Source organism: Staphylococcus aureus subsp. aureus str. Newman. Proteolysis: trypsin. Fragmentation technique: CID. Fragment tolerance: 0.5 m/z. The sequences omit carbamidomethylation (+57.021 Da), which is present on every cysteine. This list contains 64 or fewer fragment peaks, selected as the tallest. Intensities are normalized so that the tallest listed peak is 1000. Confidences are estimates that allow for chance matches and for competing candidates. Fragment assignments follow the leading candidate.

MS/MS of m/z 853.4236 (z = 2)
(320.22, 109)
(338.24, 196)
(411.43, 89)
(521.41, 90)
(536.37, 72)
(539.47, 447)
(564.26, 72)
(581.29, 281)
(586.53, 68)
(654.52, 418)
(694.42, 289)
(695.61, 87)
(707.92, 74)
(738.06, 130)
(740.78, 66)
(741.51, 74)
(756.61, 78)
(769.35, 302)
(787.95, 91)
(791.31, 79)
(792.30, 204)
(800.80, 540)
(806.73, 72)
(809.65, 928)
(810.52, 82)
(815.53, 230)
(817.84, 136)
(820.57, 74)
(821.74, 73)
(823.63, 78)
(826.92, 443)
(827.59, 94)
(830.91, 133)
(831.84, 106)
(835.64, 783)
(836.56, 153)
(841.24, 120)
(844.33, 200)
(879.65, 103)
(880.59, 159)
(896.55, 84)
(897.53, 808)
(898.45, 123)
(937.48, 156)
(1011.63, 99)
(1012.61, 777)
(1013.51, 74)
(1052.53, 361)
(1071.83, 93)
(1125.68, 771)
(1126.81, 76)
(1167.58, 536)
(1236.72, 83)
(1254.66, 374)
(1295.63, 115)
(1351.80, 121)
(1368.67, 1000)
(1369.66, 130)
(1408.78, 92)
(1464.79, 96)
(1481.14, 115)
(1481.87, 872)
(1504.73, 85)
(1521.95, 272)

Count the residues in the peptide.
The peptide is 14 residues long.

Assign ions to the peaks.
- 411.43: y3 +LIR(+10)
- 539.47: y4 +Q
- 654.52: y5 +D
- 769.35: y6 +D
- 897.53: y7 +Q
- 1012.61: y8 +D
- 1125.68: y9 +L
- 1254.66: y10 +E
- 1368.67: y11 +N
- 1481.87: y12 +L
- 741.51: y12++
- 338.24: b3 +SHL
- 581.29: b5 +NE
- 694.42: b6 +L
- 937.48: b8 +DQ
- 1052.53: b9 +D
- 1167.58: b10 +D
- 1295.63: b11 +Q
- 1408.78: b12 +L
- 521.41: y4-H2O
- 880.59: y7-NH3
- 1236.72: y10-H2O
- 1351.80: y11-NH3
- 1464.79: y12-NH3
- 320.22: b3-H2O
- 564.26: b5-NH3
- 791.31: b7-H2O
- 1504.73: b13-NH3
- 844.33: precursor-H2O++
- 695.61: b6 isotope
- 898.45: y7 isotope
- 1013.51: y8 isotope
- 1126.81: y9 isotope
- 1369.66: y11 isotope

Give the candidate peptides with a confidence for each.
#1 SHLNELDQDDQLIR(+10) (prob. 99%)

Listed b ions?
b3, b5, b6, b8, b9, b10, b11 and b12.

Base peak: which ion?
That peak, m/z 1368.67, is y11: the last 11 residues (NELDQDDQLIR), charge 1+.